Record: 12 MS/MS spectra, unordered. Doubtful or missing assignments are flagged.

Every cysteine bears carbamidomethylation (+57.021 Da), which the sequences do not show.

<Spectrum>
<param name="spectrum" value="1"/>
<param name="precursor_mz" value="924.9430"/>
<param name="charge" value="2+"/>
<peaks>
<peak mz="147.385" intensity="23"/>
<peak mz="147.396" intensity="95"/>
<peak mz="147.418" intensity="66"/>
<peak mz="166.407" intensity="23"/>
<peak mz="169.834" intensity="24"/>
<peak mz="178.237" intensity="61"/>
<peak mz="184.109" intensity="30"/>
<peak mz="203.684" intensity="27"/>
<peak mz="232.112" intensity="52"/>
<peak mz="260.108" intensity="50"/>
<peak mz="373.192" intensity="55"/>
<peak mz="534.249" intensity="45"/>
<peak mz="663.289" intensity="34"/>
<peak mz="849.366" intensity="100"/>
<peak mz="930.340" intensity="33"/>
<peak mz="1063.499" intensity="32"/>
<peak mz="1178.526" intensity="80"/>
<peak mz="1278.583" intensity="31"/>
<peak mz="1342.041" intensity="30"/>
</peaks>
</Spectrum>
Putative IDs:
#1 QMIAQVDTIWETGDNK (very likely)
Mods: none; Theoretical neutral mass: 1847.8724 Da; Precursor error: -0.5 ppm; Bonds covered: 7 of 15; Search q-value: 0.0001
Fragment matches: 534.249 -> y5, 663.289 -> y6, 849.366 -> y7, 1063.499 -> y9, 1178.526 -> y10, 260.108 -> b2, 373.192 -> b3, 232.112 -> a2

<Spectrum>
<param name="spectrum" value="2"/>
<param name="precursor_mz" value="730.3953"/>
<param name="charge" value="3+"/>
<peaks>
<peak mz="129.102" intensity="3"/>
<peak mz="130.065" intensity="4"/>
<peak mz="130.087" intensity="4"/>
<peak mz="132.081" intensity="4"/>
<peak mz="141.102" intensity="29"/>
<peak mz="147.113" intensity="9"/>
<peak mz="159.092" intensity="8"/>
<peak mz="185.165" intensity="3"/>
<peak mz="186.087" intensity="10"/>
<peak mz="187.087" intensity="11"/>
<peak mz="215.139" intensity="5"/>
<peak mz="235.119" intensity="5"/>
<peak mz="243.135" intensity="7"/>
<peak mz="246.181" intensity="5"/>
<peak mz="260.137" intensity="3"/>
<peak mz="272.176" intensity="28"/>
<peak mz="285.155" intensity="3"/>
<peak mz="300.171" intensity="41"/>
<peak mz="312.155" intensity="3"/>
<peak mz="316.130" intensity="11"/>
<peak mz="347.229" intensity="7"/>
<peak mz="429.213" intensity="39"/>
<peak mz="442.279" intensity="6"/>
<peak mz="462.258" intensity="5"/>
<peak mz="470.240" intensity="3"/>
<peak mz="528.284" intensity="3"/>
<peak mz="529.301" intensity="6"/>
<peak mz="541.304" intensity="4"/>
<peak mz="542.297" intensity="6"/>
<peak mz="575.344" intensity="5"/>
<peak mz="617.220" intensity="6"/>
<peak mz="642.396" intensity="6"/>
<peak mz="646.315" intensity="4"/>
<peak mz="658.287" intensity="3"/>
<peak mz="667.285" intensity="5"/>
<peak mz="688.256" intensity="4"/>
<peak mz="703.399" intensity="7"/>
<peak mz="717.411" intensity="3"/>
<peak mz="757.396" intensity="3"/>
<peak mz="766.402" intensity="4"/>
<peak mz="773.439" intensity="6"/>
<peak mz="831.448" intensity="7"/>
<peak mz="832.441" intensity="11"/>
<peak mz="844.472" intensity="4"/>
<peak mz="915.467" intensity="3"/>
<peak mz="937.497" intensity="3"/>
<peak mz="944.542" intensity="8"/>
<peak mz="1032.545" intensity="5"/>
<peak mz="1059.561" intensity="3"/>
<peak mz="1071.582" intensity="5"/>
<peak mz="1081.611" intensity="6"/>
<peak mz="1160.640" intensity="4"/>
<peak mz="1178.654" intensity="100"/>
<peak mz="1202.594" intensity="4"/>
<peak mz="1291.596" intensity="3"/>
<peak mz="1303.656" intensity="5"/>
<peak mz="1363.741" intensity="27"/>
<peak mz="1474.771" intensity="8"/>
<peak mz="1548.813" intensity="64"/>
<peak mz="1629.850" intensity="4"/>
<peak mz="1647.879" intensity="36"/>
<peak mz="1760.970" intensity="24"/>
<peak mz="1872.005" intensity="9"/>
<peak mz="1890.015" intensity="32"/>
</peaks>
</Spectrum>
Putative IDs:
#1 LWELVGQGQPHLQQLDTVK (near certain)
Mods: none; Theoretical neutral mass: 2188.1641 Da; Precursor error: +0.0 ppm; Bonds covered: 14 of 18; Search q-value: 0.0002; Organism: Trichoplusia ni
Fragment matches: 147.113 -> y1, 246.181 -> y2, 347.229 -> y3, 462.258 -> y4, 575.344 -> y5, 703.399 -> y6, 944.542 -> y8, 1081.611 -> y9, 541.304 -> y9(2+), 1178.654 -> y10, 1363.741 -> y12, 1548.813 -> y14, 1647.879 -> y15, 1760.970 -> y16, 1890.015 -> y17, 300.171 -> b2, 429.213 -> b3, 542.297 -> b4, 129.102 -> y1-H2O, 130.087 -> y1-NH3, 1160.640 -> y10-H2O, 1474.771 -> y13-NH3, 766.402 -> y14-NH3(2+), 1872.005 -> y17-H2O, 272.176 -> a2, 186.087 -> GQ internal, 215.139 -> EL-CO internal, 235.119 -> PH internal, 243.135 -> EL internal, 285.155 -> VGQ internal, 316.130 -> WE internal, 528.284 -> WELV internal, 159.092 -> imm(W)

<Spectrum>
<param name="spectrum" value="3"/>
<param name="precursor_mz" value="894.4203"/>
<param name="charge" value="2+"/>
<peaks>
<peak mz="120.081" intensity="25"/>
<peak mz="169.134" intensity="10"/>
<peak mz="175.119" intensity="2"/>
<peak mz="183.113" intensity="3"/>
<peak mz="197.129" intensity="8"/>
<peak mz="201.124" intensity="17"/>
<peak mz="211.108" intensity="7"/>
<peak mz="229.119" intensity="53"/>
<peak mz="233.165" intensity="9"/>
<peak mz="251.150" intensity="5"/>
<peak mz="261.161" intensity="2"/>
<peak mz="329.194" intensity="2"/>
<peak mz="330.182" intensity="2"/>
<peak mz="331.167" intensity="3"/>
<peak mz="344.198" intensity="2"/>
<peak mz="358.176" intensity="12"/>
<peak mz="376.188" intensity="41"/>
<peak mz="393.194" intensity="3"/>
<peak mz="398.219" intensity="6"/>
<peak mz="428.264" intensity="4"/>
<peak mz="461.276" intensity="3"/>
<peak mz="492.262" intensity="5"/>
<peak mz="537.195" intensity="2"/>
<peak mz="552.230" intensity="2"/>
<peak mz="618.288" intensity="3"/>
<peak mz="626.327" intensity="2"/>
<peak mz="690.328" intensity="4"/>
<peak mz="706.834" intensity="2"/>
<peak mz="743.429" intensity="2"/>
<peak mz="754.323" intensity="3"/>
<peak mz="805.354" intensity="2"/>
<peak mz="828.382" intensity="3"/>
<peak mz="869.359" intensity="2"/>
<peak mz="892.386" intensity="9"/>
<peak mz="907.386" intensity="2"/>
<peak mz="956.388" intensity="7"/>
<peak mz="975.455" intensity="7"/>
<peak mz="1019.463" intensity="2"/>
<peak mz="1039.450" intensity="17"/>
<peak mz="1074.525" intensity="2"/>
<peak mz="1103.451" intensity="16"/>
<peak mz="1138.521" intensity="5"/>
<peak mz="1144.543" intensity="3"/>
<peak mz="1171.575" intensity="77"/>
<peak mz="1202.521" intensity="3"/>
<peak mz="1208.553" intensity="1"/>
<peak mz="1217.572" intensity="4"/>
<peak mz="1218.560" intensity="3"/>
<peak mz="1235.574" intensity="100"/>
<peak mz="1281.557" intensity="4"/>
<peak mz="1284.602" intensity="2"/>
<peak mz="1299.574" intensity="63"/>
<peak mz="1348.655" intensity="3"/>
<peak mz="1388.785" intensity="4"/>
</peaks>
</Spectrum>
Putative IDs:
#1 EVFIPVFSDM[Oxidation]DVAM[Oxidation]R (near certain)
Mods: oxidation on M10 and oxidation on M14; Theoretical neutral mass: 1786.8270 Da; Precursor error: -0.5 ppm; Bonds covered: 11 of 14; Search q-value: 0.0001; Organism: Trichoplusia ni
Fragment matches: 175.119 -> y1, 393.194 -> y3, 492.262 -> y4, 754.323 -> y6, 869.359 -> y7, 956.388 -> y8, 1103.451 -> y9, 552.230 -> y9(2+), 1202.521 -> y10, 1299.574 -> y11, 706.834 -> y12(2+), 229.119 -> b2, 376.188 -> b3, 329.194 -> y3-CH4SO, 428.264 -> y4-CH4SO, 690.328 -> y6-CH4SO, 805.354 -> y7-CH4SO, 892.386 -> y8-CH4SO, 1039.450 -> y9-CH4SO, 1138.521 -> y10-CH4SO, 1235.574 -> y11-CH4SO, 1281.557 -> y11-H2O, 1348.655 -> y12-CH4SO, 211.108 -> b2-H2O, 358.176 -> b3-H2O, 201.124 -> a2, 169.134 -> PV-CO internal, 197.129 -> PV internal, 233.165 -> FI-CO internal, 261.161 -> FI internal, 344.198 -> PVF internal, 120.081 -> imm(F)

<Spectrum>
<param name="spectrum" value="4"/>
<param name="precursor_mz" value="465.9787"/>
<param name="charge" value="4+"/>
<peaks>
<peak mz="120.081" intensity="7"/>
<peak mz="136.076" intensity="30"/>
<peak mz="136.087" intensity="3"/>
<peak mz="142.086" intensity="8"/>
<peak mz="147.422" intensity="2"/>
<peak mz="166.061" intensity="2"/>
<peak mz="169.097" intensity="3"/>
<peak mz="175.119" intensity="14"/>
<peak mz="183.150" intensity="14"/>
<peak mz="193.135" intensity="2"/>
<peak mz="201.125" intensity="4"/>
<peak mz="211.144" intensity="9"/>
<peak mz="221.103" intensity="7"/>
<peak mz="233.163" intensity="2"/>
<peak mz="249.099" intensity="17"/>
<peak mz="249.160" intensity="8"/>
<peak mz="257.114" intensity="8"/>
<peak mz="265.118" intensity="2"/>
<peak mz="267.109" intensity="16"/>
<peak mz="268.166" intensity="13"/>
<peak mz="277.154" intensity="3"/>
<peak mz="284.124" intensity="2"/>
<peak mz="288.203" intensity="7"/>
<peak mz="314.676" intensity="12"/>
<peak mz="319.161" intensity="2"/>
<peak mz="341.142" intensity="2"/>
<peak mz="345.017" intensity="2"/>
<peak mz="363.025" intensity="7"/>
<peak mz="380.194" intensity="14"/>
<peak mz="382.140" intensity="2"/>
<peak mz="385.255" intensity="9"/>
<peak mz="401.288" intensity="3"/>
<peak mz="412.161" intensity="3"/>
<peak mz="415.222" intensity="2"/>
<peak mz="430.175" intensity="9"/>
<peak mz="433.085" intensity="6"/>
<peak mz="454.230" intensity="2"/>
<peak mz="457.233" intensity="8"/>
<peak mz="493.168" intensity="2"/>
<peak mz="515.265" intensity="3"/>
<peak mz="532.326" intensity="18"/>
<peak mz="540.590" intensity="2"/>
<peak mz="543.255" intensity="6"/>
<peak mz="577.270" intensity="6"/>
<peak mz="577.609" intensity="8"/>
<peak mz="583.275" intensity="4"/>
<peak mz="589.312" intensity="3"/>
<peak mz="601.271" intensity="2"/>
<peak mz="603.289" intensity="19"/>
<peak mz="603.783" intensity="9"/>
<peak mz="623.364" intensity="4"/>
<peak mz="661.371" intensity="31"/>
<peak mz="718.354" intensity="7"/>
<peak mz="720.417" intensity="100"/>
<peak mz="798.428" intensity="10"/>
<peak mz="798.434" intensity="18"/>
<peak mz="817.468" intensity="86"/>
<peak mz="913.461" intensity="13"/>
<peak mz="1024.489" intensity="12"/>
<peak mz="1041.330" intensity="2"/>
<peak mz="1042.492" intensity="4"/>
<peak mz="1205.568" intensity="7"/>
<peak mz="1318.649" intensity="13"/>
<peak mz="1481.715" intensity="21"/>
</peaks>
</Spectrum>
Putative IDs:
#1 IEHYLYEDHEMLLR (near certain)
Mods: none; Theoretical neutral mass: 1859.8876 Da; Precursor error: -1.0 ppm; Bonds covered: 12 of 13; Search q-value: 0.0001
Fragment matches: 175.119 -> y1, 288.203 -> y2, 401.288 -> y3, 532.326 -> y4, 661.371 -> y5, 798.428 -> y6, 913.461 -> y7, 457.233 -> y7(2+), 1042.492 -> y8, 1205.568 -> y9, 603.289 -> y9(2+), 1318.649 -> y10, 1481.715 -> y11, 583.275 -> y13(3+), 380.194 -> b3, 543.255 -> b4, 1024.489 -> y8-H2O, 515.265 -> a4, 412.161 -> EHY-H2O internal, 430.175 -> EHY internal, 136.076 -> imm(Y)

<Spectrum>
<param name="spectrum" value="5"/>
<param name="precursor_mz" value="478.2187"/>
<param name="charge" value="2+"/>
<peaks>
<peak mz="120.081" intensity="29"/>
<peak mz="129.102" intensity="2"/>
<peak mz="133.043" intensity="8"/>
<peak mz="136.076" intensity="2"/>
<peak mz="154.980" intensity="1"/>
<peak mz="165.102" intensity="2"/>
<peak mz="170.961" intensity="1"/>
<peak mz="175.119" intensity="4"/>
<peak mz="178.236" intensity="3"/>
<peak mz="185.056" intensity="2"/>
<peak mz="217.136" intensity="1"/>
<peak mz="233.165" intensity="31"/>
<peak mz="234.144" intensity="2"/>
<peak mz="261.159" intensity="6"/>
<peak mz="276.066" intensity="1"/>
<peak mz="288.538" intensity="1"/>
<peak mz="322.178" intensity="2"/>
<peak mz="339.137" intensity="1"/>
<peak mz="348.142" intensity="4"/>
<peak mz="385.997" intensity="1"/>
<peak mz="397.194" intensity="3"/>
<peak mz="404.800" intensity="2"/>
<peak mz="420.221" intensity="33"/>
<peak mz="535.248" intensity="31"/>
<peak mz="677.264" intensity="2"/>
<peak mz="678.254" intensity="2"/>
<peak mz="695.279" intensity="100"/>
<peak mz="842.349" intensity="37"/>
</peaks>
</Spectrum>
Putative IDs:
#1 LFCDGTSR (near certain)
Mods: only the fixed ones; Theoretical neutral mass: 954.4229 Da; Precursor error: -0.1 ppm; Bonds covered: 5 of 7; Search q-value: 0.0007; Organism: Trichoplusia ni
Fragment matches: 175.119 -> y1, 420.221 -> y4, 535.248 -> y5, 695.279 -> y6, 348.142 -> y6(2+), 842.349 -> y7, 261.159 -> b2, 677.264 -> y6-H2O, 678.254 -> y6-NH3, 339.137 -> y6-H2O(2+), 233.165 -> a2, 276.066 -> CD internal, 120.081 -> imm(F), 133.043 -> imm(C(cam))

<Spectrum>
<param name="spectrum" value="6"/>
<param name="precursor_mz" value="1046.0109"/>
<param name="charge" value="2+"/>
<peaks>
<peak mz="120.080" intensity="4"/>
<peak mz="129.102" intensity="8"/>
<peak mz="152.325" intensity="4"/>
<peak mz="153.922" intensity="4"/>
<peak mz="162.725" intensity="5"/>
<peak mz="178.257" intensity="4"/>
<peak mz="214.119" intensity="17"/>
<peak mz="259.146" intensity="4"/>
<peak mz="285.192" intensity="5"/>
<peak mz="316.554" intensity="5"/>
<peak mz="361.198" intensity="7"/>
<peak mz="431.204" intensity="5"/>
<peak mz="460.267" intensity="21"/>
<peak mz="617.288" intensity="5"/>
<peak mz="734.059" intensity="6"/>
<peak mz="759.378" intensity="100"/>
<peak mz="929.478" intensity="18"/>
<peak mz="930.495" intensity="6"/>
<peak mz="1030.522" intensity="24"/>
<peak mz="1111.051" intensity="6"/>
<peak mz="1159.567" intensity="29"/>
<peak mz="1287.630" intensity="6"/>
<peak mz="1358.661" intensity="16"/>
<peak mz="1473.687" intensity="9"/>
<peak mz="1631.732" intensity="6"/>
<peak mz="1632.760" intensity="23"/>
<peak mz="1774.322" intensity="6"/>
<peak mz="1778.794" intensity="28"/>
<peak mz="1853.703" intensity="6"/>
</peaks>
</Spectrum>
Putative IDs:
#1 GVGVFGTDAQETGIPSDVWR (near certain)
Mods: none; Theoretical neutral mass: 2090.0069 Da; Precursor error: +0.2 ppm; Bonds covered: 11 of 19; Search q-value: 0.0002; Organism: Trichoplusia ni
Fragment matches: 361.198 -> y2, 460.267 -> y3, 759.378 -> y6, 929.478 -> y8, 1030.522 -> y9, 1159.567 -> y10, 1287.630 -> y11, 1358.661 -> y12, 1473.687 -> y13, 1778.794 -> y16, 214.119 -> b3, 1631.732 -> b17, 129.102 -> a2, 120.080 -> imm(F)

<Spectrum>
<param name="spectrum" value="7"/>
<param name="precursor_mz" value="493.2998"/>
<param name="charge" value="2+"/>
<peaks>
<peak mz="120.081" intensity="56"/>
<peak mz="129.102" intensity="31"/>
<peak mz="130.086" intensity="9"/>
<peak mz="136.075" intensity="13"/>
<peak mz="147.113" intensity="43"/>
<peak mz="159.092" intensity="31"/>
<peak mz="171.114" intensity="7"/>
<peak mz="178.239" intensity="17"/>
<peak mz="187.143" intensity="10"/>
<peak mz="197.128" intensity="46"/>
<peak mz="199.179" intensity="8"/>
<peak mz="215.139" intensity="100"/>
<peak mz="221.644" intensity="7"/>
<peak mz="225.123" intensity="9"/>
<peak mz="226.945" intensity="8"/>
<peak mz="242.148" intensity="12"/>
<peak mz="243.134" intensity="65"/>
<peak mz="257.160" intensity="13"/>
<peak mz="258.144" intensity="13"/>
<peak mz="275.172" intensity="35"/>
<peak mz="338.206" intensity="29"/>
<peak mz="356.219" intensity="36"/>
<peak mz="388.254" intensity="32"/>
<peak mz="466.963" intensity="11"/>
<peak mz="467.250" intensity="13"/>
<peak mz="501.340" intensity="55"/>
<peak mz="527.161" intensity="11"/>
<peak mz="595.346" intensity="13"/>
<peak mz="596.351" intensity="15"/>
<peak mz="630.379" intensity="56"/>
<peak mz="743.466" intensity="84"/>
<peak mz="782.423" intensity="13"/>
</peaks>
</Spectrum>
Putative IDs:
#1 ELLELLQK (near certain)
Mods: none; Theoretical neutral mass: 984.5855 Da; Precursor error: -0.5 ppm; Bonds covered: 6 of 7; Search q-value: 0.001
Fragment matches: 147.113 -> y1, 275.172 -> y2, 388.254 -> y3, 501.340 -> y4, 630.379 -> y5, 743.466 -> y6, 243.134 -> b2, 356.219 -> b3, 129.102 -> y1-H2O, 130.086 -> y1-NH3, 257.160 -> y2-H2O, 258.144 -> y2-NH3, 225.123 -> b2-H2O, 338.206 -> b3-H2O, 467.250 -> b4-H2O, 215.139 -> a2, 242.148 -> LQ internal

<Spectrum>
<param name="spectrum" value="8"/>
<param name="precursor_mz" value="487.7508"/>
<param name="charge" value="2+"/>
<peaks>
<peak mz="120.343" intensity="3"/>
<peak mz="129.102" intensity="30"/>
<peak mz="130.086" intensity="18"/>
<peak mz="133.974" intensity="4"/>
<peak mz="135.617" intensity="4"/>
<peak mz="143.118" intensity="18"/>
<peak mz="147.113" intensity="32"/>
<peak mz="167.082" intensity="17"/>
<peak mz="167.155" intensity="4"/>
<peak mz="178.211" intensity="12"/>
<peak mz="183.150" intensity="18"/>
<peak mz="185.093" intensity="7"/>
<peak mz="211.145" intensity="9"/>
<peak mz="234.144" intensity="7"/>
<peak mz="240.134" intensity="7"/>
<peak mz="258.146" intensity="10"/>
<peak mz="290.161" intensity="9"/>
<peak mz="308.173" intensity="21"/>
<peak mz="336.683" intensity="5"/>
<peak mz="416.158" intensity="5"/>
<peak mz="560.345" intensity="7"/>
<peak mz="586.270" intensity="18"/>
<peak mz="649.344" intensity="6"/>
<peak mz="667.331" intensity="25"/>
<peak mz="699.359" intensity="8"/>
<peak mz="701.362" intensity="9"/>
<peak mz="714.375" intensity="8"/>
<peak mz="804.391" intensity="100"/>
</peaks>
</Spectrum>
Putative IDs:
#1 GLHYDIEK (near certain)
Mods: none; Theoretical neutral mass: 973.4869 Da; Precursor error: +0.2 ppm; Bonds covered: 4 of 7; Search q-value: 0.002
Fragment matches: 147.113 -> y1, 667.331 -> y5, 804.391 -> y6, 308.173 -> b3, 586.270 -> b5, 129.102 -> y1-H2O, 130.086 -> y1-NH3, 258.146 -> y2-H2O, 290.161 -> b3-H2O, 143.118 -> a2, 416.158 -> HYD internal

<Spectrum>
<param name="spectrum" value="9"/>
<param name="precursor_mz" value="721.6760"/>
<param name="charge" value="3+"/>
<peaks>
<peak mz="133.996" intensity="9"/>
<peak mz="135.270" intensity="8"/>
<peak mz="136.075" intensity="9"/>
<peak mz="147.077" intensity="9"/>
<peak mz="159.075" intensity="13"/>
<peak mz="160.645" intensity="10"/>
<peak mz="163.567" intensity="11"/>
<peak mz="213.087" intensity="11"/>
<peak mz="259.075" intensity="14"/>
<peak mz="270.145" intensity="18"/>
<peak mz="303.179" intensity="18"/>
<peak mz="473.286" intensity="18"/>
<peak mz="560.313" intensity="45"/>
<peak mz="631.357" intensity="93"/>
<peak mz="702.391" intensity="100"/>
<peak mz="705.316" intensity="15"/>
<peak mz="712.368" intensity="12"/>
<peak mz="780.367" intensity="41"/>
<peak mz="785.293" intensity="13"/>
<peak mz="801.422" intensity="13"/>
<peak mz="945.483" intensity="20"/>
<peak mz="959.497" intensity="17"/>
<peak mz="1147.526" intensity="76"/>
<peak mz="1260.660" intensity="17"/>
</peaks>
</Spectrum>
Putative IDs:
#1 SSLSAGTPDSLSDNEAASGLGAR (very likely)
Mods: none; Theoretical neutral mass: 2162.0087 Da; Precursor error: -1.2 ppm; Bonds covered: 8 of 22; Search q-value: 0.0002
Fragment matches: 303.179 -> y3, 473.286 -> y5, 560.313 -> y6, 631.357 -> y7, 702.391 -> y8, 945.483 -> y10, 1147.526 -> y12, 780.367 -> y16(2+), 270.145 -> b3-H2O, 147.077 -> a2, 159.075 -> SA internal, 213.087 -> PD internal

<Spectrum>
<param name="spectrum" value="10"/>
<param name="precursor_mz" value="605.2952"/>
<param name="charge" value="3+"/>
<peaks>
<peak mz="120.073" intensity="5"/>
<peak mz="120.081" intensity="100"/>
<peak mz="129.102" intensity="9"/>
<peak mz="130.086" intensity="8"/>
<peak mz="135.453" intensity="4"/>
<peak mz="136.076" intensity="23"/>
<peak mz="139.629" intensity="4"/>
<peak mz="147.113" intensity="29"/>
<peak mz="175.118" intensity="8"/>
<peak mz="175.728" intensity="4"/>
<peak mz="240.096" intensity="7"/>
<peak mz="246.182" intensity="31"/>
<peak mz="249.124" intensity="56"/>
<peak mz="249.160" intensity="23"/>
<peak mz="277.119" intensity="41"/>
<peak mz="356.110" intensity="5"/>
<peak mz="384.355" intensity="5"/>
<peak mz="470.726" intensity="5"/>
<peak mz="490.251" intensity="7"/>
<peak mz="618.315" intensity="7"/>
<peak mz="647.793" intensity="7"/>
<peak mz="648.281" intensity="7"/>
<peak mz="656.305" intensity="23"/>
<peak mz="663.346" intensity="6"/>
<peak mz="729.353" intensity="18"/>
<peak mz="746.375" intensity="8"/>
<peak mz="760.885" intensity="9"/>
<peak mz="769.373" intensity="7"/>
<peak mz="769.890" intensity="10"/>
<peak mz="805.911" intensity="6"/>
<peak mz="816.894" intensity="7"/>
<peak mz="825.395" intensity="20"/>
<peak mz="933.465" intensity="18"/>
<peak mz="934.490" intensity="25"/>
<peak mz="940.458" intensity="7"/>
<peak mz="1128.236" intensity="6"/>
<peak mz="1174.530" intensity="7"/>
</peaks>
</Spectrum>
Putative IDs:
#1 FELLHGNEQQQEDVK (near certain)
Mods: none; Theoretical neutral mass: 1812.8642 Da; Precursor error: -0.3 ppm; Bonds covered: 9 of 14; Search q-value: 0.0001
Fragment matches: 147.113 -> y1, 246.182 -> y2, 490.251 -> y4, 618.315 -> y5, 746.375 -> y6, 1174.530 -> y10, 656.305 -> y11(2+), 769.373 -> y13(2+), 277.119 -> b2, 940.458 -> b8, 470.726 -> b8(2+), 129.102 -> y1-H2O, 130.086 -> y1-NH3, 729.353 -> y6-NH3, 647.793 -> y11-NH3(2+), 760.885 -> y13-NH3(2+), 825.395 -> b14-H2O(2+), 249.124 -> a2, 120.081 -> imm(F)

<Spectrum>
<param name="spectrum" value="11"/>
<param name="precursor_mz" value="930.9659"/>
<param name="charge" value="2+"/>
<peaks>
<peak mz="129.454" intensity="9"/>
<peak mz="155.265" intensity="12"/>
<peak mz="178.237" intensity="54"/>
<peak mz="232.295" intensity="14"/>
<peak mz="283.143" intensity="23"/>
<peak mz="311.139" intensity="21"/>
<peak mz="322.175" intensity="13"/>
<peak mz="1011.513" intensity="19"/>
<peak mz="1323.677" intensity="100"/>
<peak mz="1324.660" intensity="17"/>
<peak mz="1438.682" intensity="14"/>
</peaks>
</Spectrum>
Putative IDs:
#1 FYINPGSATGAYSPLFR (toss-up)
Fragment matches: 1011.513 -> y9, 1323.677 -> y13, 311.139 -> b2, 283.143 -> a2

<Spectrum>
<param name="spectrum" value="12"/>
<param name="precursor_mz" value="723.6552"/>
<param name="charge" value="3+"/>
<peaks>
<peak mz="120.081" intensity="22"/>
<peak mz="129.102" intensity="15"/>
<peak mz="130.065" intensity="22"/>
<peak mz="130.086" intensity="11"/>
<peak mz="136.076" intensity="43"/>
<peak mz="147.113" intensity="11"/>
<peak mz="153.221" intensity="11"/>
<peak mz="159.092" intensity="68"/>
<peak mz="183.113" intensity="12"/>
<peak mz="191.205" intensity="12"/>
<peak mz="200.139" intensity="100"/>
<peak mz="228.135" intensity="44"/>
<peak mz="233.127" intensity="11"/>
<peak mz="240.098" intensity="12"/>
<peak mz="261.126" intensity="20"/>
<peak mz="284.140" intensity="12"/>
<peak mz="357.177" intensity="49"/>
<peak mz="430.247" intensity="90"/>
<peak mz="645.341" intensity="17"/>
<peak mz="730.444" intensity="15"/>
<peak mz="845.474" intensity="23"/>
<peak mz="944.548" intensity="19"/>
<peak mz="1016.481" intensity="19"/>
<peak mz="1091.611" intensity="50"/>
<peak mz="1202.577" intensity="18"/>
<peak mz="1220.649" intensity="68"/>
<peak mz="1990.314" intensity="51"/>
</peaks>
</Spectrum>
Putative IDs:
#1 SSTSEPYSQWNEQSQPWK (very likely)
Mods: none; Theoretical neutral mass: 2167.9447 Da; Precursor error: -0.4 ppm; Bonds covered: 5 of 17; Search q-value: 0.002; Organism: Trichoplusia ni
Fragment matches: 147.113 -> y1, 430.247 -> y3, 645.341 -> y5, 1016.481 -> y8, 1202.577 -> y9, 129.102 -> y1-H2O, 130.086 -> y1-NH3, 136.076 -> imm(Y), 159.092 -> imm(W)

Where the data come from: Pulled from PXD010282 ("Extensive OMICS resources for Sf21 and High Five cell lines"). The study covers Spodoptera frugiperda and Trichoplusia ni. The proteins underwent trypsin digestion. Note that fragments of known charge are reported as if singly charged.